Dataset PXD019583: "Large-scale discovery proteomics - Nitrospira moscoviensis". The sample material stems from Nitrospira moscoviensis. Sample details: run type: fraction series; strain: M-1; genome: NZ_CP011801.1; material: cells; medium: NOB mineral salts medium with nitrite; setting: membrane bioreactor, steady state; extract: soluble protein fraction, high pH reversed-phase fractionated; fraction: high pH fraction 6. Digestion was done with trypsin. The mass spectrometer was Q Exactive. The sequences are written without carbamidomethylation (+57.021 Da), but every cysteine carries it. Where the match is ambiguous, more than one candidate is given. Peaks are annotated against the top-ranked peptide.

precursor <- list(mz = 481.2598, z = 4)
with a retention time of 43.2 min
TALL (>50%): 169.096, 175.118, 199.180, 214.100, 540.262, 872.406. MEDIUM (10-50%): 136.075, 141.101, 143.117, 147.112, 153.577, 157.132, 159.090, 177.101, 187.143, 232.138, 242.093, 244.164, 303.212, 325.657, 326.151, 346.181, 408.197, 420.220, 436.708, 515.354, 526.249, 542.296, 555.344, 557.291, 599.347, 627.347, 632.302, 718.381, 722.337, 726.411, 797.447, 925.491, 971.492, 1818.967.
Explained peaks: 175.118: y1 +R, 232.138: y2 +G, 346.181: y3 +N, 540.262: y5 +GH, 408.197: y7++ +FQ, 872.406: y8 +G, 436.708: y8++, 555.344: b5, 326.151: y6-NH3++, 199.180: a2
Likeliest peptide: IIKEAIDPAVGFQGHNGR (90%)
Formula: C85H136N26O25; Theoretical neutral mass: 1921.0170 Da; Precursor error: -3.6 ppm; Backbone bonds with an ion: 7 of 17; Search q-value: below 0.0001; From protein: Succinate--CoA ligase [ADP-forming] subunit beta (sucC, A0A0K2G945); Location: 144-161; Taxon: Nitrospira moscoviensis; Residues whose order the peaks leave open: I1-A5, I6-V10, F12-Q13, G14-H15
Apparently also in the isolation window: RVEELVAQVSGTR (3+, m/z 481.93): 420.220: y4, 627.347: b5, 718.381: y7, 726.411: b6, 797.447: b7